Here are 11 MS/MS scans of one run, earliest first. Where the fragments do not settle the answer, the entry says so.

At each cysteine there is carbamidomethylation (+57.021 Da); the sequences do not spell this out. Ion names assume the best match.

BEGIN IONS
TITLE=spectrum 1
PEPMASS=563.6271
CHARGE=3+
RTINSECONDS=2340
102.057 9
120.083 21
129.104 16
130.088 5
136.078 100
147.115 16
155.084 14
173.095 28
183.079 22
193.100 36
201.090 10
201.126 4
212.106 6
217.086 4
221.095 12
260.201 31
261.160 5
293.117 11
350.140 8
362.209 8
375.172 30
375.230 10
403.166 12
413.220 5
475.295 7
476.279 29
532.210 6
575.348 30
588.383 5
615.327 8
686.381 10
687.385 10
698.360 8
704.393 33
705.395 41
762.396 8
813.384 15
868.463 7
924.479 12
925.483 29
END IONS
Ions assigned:
- 120.08: immonium F
- 129.10: y1-H2O
- 147.12: y1
- 813.38: y7
- 102.06: immonium E
- 698.36: y6
- 762.40: b6
- 615.33: b5
- 130.09: y1-NH3
- 413.22: y3
Peptide matches:
1. M(ox)KEPIFLDGEVHEK with an M+1 precursor (0.85)
2. MKEP(ox)IFLDGEVHEK with an M+1 precursor (0.05)
The doubt is over which residue is modified.
Explained intensity: 16%; Protein's organism: Brochothrix thermosphacta

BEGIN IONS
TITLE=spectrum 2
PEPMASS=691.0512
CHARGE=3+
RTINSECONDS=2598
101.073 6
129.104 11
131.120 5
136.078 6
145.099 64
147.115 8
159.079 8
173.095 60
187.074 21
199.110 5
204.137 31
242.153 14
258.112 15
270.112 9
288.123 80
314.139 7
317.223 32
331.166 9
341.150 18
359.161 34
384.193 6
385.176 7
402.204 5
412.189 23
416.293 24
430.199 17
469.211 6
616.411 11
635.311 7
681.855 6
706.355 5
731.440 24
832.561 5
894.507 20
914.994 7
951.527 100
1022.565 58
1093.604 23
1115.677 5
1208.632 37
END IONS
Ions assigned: -
Peptide matches: no reliable match

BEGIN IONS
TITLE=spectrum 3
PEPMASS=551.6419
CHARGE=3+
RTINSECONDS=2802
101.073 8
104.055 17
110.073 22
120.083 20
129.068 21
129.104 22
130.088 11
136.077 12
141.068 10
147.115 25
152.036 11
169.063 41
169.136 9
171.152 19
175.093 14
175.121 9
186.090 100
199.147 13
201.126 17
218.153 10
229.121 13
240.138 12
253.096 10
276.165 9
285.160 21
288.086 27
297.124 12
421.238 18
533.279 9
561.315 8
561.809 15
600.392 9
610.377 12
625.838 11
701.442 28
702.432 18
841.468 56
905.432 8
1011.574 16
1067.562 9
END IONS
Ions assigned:
- 186.09: b2
- 841.47: y7
- 169.06: b2-NH3
- 147.12: y1
- 110.07: immonium H
- 129.10: y1-H2O
- 285.16: b3
- 120.08: immonium F
- 171.15: internal-VV-CO
- 421.24: y7 2+
- 201.13: y2-NH3
- 1011.57: y9
- 561.81: y10-NH3 2+
- 199.15: internal-VV
- 229.12: internal-VE
- 130.09: y1-NH3
- 625.84: y11-H2O 2+
- 218.15: y2
- 101.07: immonium Q
- 561.32: y10-H2O 2+
Peptide matches:
1. GQVVEQGLPHELFAK with an M+1 precursor (0.90)
Explained intensity: 64%

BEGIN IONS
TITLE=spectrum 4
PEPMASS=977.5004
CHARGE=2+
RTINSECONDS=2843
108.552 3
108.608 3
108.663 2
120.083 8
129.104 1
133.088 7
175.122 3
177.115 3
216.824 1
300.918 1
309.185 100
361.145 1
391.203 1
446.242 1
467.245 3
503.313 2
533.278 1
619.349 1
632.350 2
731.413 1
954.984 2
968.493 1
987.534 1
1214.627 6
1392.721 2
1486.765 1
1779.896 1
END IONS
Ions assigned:
- 120.08: immonium F
- 175.12: y1
- 467.25: b3
- 446.24: y4
- 968.49: p-NH3 2+
- 1486.77: y14
Peptide matches:
1. FYRPTATEAEVIEAAER with an M+1 precursor (0.40)

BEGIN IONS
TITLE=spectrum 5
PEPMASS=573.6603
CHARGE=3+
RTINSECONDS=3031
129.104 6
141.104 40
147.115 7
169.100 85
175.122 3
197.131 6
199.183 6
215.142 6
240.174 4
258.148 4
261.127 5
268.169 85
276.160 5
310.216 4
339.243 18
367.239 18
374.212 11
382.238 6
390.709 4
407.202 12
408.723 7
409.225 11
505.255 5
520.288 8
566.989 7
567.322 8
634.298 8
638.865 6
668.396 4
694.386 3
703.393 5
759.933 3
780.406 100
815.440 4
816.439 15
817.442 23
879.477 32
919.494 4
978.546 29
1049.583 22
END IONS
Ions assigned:
- 567.32: p-H2O 3+ isotope
- 566.99: p-H2O 3+
- 638.87: y11 2+
- 382.24: y6 2+
- 175.12: y1
Peptide matches:
1. QAIQALVDDGVLYRR with an M+2 precursor (0.30)

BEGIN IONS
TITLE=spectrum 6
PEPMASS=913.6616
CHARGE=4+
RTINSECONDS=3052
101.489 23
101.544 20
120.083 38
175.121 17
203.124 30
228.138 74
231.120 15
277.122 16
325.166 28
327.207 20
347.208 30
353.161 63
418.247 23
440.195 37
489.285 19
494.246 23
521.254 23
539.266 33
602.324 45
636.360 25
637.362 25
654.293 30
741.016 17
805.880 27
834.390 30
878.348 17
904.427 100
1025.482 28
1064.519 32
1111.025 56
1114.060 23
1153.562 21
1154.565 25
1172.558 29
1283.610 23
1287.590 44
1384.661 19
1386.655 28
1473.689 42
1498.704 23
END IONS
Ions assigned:
- 1111.03: y18 2+
- 120.08: immonium F
- 654.29: y16 3+
- 203.12: a2
- 1386.66: y23 2+
- 878.35: b8
- 741.02: y18 3+
- 231.12: b2
Peptide matches:
1. MVDTCAAEFESSTPYFYSAYEHENESVKTEK with an M+2 precursor (0.60)

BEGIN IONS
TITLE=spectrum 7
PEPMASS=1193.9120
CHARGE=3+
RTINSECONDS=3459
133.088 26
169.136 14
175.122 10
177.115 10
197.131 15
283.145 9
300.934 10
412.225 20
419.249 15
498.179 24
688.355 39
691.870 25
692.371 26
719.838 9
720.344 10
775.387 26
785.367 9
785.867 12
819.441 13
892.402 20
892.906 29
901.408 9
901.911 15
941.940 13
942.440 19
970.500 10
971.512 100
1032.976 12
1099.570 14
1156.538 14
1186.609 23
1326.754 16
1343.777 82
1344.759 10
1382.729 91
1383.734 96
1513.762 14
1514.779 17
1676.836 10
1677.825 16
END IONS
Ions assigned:
- 971.51: y9
- 1383.73: y13 isotope
- 1382.73: y13
- 688.36: y6
- 892.91: b16-H2O 2+ isotope
- 775.39: y7
- 692.37: y13 2+ isotope
- 691.87: y13 2+
- 1186.61: y11
- 412.23: internal-PVSQ
- 892.40: b16-H2O 2+
- 942.44: b17-H2O 2+ isotope
- 1677.83: y15 isotope
- 419.25: y3
- 197.13: internal-PV
- 901.91: b16 2+ isotope
- 169.14: internal-PV-CO
- 1156.54: b10
- 1513.76: y14
- 1099.57: y10
- 941.94: b17-H2O 2+
- 785.87: b14 2+ isotope
- 1676.84: y15
- 720.34: b13 2+ isotope
- 175.12: y1
- 719.84: b13 2+
- 785.37: b14 2+
- 283.15: internal-APN
- 901.41: b16 2+
Peptide matches:
1. NEDNEVIDRAPNAMMTVYMPVSQPVSPGDMIR with an M+3 precursor (0.90)
Explained intensity: 76%; Protein's organism: Brochothrix thermosphacta

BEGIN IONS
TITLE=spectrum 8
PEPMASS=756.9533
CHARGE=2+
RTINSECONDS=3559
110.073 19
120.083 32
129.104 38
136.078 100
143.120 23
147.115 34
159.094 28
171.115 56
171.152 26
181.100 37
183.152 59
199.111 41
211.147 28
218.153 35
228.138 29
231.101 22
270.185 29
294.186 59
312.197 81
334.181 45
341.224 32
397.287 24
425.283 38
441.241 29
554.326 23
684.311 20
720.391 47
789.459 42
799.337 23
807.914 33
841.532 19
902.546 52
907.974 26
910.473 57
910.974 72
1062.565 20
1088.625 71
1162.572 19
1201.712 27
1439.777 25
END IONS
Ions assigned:
- 312.20: b3
- 1088.63: y10
- 294.19: b3-H2O
- 171.12: a2
- 902.55: y9
- 789.46: y8
- 199.11: b2
- 425.28: b4
- 129.10: y1-H2O
- 181.10: b2-H2O
- 147.12: y1
- 228.14: internal-GVA
- 159.09: immonium W
- 1201.71: y11
- 397.29: a4
Peptide matches:
1. PTLLWINSGVATLK (0.90)
Explained intensity: 43%; Cleavage: one end was not made by the enzyme

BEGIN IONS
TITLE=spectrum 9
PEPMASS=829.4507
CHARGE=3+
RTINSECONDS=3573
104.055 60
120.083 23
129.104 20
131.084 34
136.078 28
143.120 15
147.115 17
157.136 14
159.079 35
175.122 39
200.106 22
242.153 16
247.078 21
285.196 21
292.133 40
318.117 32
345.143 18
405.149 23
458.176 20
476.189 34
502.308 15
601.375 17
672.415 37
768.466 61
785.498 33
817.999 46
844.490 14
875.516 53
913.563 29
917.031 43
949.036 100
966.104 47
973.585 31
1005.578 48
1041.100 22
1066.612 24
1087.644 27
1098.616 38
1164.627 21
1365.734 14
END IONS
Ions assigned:
- 949.04: y17 2+
- 768.47: y14 2+
- 104.06: immonium M
- 875.52: y16 2+
- 1005.58: y18 2+
- 818.00: y15 2+
- 917.03: y17-CH4SO 2+
- 175.12: y1
- 1098.62: y20 2+
- 672.42: y6
- 159.08: b2
- 476.19: b5
- 131.08: a2
- 785.50: y7
- 318.12: internal-AMD
- 973.59: y18-CH4SO 2+
- 913.56: y8
- 1066.61: y20-CH4SO 2+
- 405.15: b4
- 200.11: internal-AQ
- 1041.10: y19 2+
- 247.08: internal-MD
- 458.18: b5-H2O
- 601.38: y5
- 242.15: internal-QI
- 502.31: y4
Peptide matches:
1. SAMDAIM(ox)DVGRPAQIQLAVLVDR with an M+1 precursor (0.99)
Explained intensity: 75%; Protein's organism: Brochothrix thermosphacta

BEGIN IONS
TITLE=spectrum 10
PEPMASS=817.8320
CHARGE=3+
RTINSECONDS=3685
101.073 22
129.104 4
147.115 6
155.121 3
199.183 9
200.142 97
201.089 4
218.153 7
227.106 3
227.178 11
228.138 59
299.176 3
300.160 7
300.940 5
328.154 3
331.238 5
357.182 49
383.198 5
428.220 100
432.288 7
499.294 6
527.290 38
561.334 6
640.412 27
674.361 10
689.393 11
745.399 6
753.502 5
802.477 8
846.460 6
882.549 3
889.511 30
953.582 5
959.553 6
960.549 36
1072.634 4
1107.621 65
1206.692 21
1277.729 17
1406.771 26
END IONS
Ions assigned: -
Peptide matches: unidentified

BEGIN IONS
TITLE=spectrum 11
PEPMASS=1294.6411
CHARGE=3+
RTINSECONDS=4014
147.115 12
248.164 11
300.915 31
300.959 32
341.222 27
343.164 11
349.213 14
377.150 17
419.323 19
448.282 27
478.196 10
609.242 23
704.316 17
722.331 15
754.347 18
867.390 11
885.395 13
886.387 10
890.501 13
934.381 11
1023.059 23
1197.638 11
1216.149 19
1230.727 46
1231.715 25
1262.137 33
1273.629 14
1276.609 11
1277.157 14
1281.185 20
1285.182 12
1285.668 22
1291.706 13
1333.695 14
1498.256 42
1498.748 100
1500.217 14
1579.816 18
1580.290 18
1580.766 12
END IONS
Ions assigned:
- 1498.75: y26 2+ isotope
- 1498.26: y26 2+
- 448.28: y4
- 1023.06: y18 2+
- 609.24: b5
- 377.15: internal-FND
- 704.32: b6-H2O
- 722.33: b6
- 1333.70: y23 2+
- 349.21: y3
- 885.40: b7
- 147.12: y1
- 343.16: internal-NDL
- 867.39: b7-H2O
- 248.16: y2
- 478.20: internal-TFND
Peptide matches:
1. MTFNDLYPTMSWYNAPAEMQVDTEKELLIVTTK with an M+2 precursor (0.50)
2. MTFNDLYPTMSWYN(deam)APAEMQVDTEKELLIVTTK with an M+1 precursor (0.40)
The 1 Da shift has two readings: isotope or deamidation.
Protein's organism: Brochothrix thermosphacta

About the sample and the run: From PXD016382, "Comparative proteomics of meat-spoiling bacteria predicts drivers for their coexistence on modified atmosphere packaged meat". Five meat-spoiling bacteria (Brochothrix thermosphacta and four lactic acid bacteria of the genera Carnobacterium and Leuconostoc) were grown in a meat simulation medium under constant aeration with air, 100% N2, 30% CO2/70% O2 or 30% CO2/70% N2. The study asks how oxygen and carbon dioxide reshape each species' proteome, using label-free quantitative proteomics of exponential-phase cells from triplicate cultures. Experimental condition: material: bacterial cells; medium: meat simulation medium; time: exponential growth phase. The digesting enzyme was trypsin. Note that the data were acquired on Q Exactive HF-X with HCD fragmentation.